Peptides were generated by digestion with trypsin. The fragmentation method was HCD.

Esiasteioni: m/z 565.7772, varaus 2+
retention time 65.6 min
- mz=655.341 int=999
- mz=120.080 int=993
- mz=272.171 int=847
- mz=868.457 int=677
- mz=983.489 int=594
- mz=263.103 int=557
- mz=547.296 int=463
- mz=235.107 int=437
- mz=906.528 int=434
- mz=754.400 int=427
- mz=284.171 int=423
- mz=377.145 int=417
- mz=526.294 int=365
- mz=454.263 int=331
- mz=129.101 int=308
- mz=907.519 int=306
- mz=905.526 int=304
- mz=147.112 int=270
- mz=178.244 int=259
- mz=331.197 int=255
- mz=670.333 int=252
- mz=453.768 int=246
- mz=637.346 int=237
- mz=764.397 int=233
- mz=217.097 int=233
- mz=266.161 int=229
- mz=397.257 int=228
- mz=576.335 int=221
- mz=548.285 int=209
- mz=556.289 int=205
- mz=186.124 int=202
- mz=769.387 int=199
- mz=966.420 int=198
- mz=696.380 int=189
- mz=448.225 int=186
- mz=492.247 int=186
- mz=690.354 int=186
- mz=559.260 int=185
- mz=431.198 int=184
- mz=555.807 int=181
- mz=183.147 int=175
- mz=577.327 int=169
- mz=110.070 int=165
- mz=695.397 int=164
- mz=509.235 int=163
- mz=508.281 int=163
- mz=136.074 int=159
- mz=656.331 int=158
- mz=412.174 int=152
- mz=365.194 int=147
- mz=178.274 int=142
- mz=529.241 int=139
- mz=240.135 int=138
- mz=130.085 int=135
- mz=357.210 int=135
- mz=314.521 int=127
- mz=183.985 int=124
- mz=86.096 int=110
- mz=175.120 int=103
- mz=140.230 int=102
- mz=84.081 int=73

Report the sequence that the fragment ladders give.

The precursor has m/z 565.7772 and charge 2+, which gives a neutral mass of 1129.540 Da.

Start at 19.018 (water plus a proton) and follow the y series from the C-terminus:
y1 147.112: +128.094 = K
y2 284.171: +137.059 = H
y3 397.257: +113.086 = L/I
y4 526.294: +129.037 = E
y5 655.341: +129.047 = E
y6 754.400: +99.059 = V
y7 868.457: +114.057 = N
y8 983.489: +115.032 = D
Whole peptide (MH+) minus the last y ion: 147.06 = F

Take a proton (1.007) as the start and read the b series from the N-terminus:
b2 263.103: +262.096 = tentatively D + F, or M + M, order unknown
b3 377.145: +114.042 = N

The matched peptide reads FDNVEELHK and has a calculated mass of 1129.540 Da. The mass differences alone cannot distinguish L from I.

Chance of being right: 0.99
Peak labels:
147.112: y1
284.171: y2
397.257: y3
526.294: y4
655.341: y5
754.400: y6
868.457: y7
983.489: y8
492.247: y8++
263.103: b2
377.145: b3
129.101: y1-H2O
130.085: y1-NH3
266.161: y2-H2O
508.281: y4-H2O
966.420: b8-H2O
235.107: a2
509.235: int EELH
84.081: imm. K-NH3
86.096: imm. L/I
110.070: imm. H
120.080: imm. F